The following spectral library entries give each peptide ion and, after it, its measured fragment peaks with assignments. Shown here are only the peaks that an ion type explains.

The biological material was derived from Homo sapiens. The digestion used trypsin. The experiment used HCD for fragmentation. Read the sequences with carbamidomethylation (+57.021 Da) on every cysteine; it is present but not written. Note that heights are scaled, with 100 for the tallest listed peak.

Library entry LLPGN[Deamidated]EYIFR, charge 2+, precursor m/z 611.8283
120.081 4 F immonium
127.087 10 internal-PG-CO
155.082 11 internal-PG
175.120 15 y(1)
183.150 12 internal-LP-CO
199.181 41 a(2)
211.145 4 internal-LP
227.177 8 b(2)
270.110 13 internal-PGN[Deamidated]
305.162 5 y(2)-NH3
322.189 10 y(2)
399.153 10 internal-PGN[Deamidated]E
435.274 10 y(3)
498.746 51 y(8)^2
562.217 6 internal-PGN[Deamidated]EY
598.337 22 y(4)
709.373 5 y(5)-H2O
727.381 34 y(5)
842.410 30 y(6)
899.431 100 y(7)
996.483 74 y(8)
Reliability: very high, 99%